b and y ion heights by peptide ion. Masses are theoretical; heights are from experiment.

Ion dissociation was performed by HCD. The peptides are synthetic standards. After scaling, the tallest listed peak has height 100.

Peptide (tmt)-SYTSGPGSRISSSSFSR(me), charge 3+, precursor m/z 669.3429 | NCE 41
(189.135, 100) [y1]
(276.167, 12) [y2]
(317.202, 51) [b1]
(423.235, 9) [y3]
(480.266, 40) [b2]
(510.267, 10) [y4]
(561.791, 9) [b9++]
(564.294, 9) [y10++]
(581.313, 44) [b3]
(597.299, 20) [y5]
(618.333, 4) [b10++]
(641.331, 13) [y12++]
(661.849, 9) [b11++]
(668.345, 37) [b4]
(669.842, 15) [y13++]
(684.331, 39) [y6]
(705.365, 14) [b12++]
(713.358, 19) [y14++]
(725.367, 97) [b5]
(748.881, 21) [b13++]
(763.882, 16) [y15++]
(771.363, 99) [y7]
(792.397, 47) [b14++]
(822.419, 4) [b6]
(845.413, 19) [y16++]
(865.931, 9) [b15++]
(879.441, 19) [b7]
(884.447, 63) [y8]
(909.447, 35) [b16++]
(966.473, 18) [b8]

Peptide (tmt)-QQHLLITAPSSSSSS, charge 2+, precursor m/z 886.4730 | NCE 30
(193.082, 4) [y2]
(358.229, 4) [b1]
(454.178, 6) [y5]
(486.287, 5) [b2]
(532.327, 17) [b7++]
(567.845, 20) [b8++]
(616.372, 8) [b9++]
(623.346, 17) [b3]
(638.263, 100) [y7]
(659.888, 8) [b10++]
(703.404, 4) [b11++]
(709.300, 22) [y8]
(736.430, 31) [b4]
(746.920, 4) [b12++]
(790.436, 4) [b13++]
(810.348, 7) [y9]
(833.952, 4) [b14++]
(849.514, 46) [b5]
(962.598, 45) [b6]
(1063.646, 23) [b7]
(1134.683, 44) [b8]

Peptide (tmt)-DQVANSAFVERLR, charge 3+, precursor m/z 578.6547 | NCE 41
(175.119, 80) [y1]
(222.656, 22) [y3++]
(288.203, 19) [y2]
(336.711, 4) [y5++]
(345.197, 30) [b1]
(410.245, 14) [y6++]
(444.304, 9) [y3]
(445.764, 8) [y7++]
(473.256, 100) [b2]
(489.280, 8) [y8++]
(546.301, 6) [y9++]
(572.324, 84) [b3]
(581.820, 10) [y10++]
(631.354, 6) [y11++]
(643.361, 56) [b4]
(672.415, 11) [y5]
(695.383, 24) [y12++]
(723.881, 10) [b11++]
(757.404, 26) [b5]
(819.484, 8) [y6]
(844.436, 10) [b6]
(890.521, 6) [y7]
(915.473, 8) [b7]
(977.553, 4) [y8]
(1062.542, 3) [b8]
(1091.596, 3) [y9]
(1162.633, 3) [y10]

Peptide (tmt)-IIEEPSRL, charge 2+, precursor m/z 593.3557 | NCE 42
(132.102, 6) [y1]
(288.203, 7) [y2]
(343.254, 100) [b1]
(375.235, 3) [y3]
(456.338, 52) [b2]
(472.288, 94) [y4]
(527.808, 16) [b7++]
(585.381, 85) [b3]
(601.330, 29) [y5]
(714.424, 87) [b4]
(730.373, 30) [y6]
(811.476, 4) [b5]
(843.457, 34) [y7]
(898.508, 10) [b6]

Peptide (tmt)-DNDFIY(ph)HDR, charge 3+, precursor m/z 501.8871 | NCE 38
(175.119, 24) [y1]
(214.106, 8) [y3++]
(290.146, 12) [y2]
(335.621, 11) [y4++]
(345.197, 8) [b1]
(392.163, 7) [y5++]
(427.205, 17) [y3]
(459.240, 18) [b2]
(465.697, 4) [y6++]
(574.267, 100) [b3]
(670.234, 44) [y4]
(721.335, 27) [b4]
(783.319, 14) [y5]
(834.419, 5) [b5]
(930.387, 1) [y6]

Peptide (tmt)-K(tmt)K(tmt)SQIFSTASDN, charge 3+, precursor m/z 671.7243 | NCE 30
(133.061, 71) [y1]
(248.088, 40) [y2]
(294.218, 4) [b1++]
(335.120, 27) [y3]
(406.157, 9) [y4]
(472.847, 7) [b2++]
(507.205, 7) [y5]
(580.392, 16) [b4++]
(594.237, 2) [y6]
(636.934, 36) [b5++]
(710.468, 49) [b6++]
(753.984, 44) [b7++]
(804.508, 64) [b8++]
(840.027, 100) [b9++]
(883.543, 67) [b10++]
(941.056, 89) [b11++]

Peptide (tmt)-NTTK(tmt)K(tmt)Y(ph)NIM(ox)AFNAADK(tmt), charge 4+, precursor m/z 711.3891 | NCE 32
(317.192, 4) [y4++]
(376.276, 85) [y1]
(447.748, 5) [y6++]
(452.287, 5) [b4++]
(491.303, 77) [y2]
(539.970, 10) [b7+++]
(562.340, 100) [y3]
(577.665, 21) [b8+++]
(626.677, 50) [b9+++]
(633.377, 64) [y4]
(650.356, 42) [b10+++]
(699.379, 83) [b11+++]
(737.393, 95) [b12+++]
(747.420, 62) [y5]
(752.431, 7) [b6++]
(761.072, 60) [b13+++]
(766.416, 6) [y13+++]
(784.751, 13) [b14+++]
(823.094, 11) [b15+++]
(865.994, 10) [b8++]
(894.488, 19) [y6]
(939.512, 9) [b9++]
(965.525, 11) [y7]
(1048.565, 6) [b11++]

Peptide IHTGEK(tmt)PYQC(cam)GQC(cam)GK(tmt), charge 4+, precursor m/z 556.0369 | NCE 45
(217.152, 1) [y2++]
(251.150, 92) [b2]
(297.168, 4) [y3++]
(352.198, 13) [b3]
(376.276, 33) [y1]
(433.297, 100) [y2]
(448.264, 24) [b6++]
(496.790, 3) [b7++]
(538.262, 4) [b5]
(578.322, 3) [b8++]
(593.328, 66) [y3]
(703.352, 2) [y14+++]
(721.386, 7) [y4]
(722.366, 2) [b10++]
(778.408, 6) [y5]

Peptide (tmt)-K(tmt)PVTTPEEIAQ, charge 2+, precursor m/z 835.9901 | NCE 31
(147.076, 6) [y1]
(218.114, 7) [y2]
(493.326, 11) [b5++]
(587.428, 14) [b1]
(606.374, 16) [b7++]
(670.895, 100) [b8++]
(686.336, 3) [y6]
(727.437, 36) [b9++]
(762.956, 20) [b10++]
(783.549, 3) [b3]
(884.597, 4) [b4]
(985.645, 11) [b5]
(1211.740, 2) [b7]
(1340.783, 9) [b8]
(1453.867, 3) [b9]
(1524.904, 2) [b10]

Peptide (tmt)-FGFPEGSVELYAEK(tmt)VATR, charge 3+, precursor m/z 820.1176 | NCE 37
(175.119, 36) [y1]
(276.167, 9) [y2]
(347.204, 15) [y3]
(377.239, 35) [b1]
(402.269, 23) [y5++]
(434.260, 44) [b2]
(446.272, 13) [y4]
(466.790, 4) [y6++]
(502.309, 11) [y7++]
(581.328, 100) [b3]
(583.840, 15) [y8++]
(640.382, 25) [y9++]
(704.904, 14) [y10++]
(754.438, 6) [y11++]
(797.954, 4) [y12++]
(803.530, 12) [y5]
(807.424, 20) [b5]
(826.464, 21) [y13++]
(864.445, 13) [b6]
(890.986, 2) [y14++]
(932.573, 11) [y6]
(939.512, 54) [y15++]
(951.477, 24) [b7]
(1003.610, 19) [y7]
(1007.040, 4) [b14++]
(1013.046, 6) [y16++]
(1041.557, 11) [y17++]
(1050.546, 7) [b8]
(1056.574, 3) [b15++]
(1092.093, 3) [b16++]
(1142.617, 8) [b17++]
(1166.673, 20) [y8]
(1179.588, 18) [b9]
(1279.757, 10) [y9]
(1292.672, 6) [b10]
(1408.800, 8) [y10]
(1651.922, 3) [y13]

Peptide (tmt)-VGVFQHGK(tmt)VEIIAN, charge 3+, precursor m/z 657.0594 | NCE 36
(133.061, 57) [y1]
(204.098, 36) [y2]
(329.239, 21) [b1]
(386.260, 14) [b2]
(449.261, 50) [b6++]
(477.772, 36) [b7++]
(485.328, 100) [b3]
(632.397, 71) [b4]
(656.401, 43) [b8++]
(705.935, 14) [b9++]
(760.456, 93) [b5]
(770.456, 71) [b10++]
(826.998, 29) [b11++]
(883.540, 14) [b12++]
(1072.656, 7) [y8]